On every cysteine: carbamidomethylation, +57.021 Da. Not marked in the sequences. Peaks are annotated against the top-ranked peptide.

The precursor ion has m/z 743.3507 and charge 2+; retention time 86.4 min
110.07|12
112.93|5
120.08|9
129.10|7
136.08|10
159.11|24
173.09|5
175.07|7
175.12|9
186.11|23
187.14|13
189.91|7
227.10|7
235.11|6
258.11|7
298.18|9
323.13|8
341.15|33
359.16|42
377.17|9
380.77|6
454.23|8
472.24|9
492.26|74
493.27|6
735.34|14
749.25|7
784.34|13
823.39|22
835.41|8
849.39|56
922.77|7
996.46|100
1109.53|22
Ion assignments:
- 175.12: y1
- 492.26: y4
- 735.34: y6
- 849.39: y7
- 996.46: y8
- 1109.53: y9
- 175.07: b2
- 377.17: b4
- 258.11: b3-H2O
- 359.16: b4-H2O
- 472.24: b5-H2O
- 227.10: int EP
- 323.13: int NEP-H2O
- 341.15: int NEP
- 120.08: immonium F
- 136.08: immonium Y
Top hit: SSTTIFNNEPGYR
Confidence in the match: 99%
PTMs: none
Elemental formula: C64H96N18O23
Calculated monoisotopic mass: 1484.6896 Da
Share of listed intensity explained: 69%
Backbone bonds with an ion: 7 of 12
Stretches of unproven order: N8-E9, P10-Y12

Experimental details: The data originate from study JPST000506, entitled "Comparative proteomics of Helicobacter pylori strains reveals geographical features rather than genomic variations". Sample details: organism: Helicobacter pylori. Proteolysis was carried out with trypsin.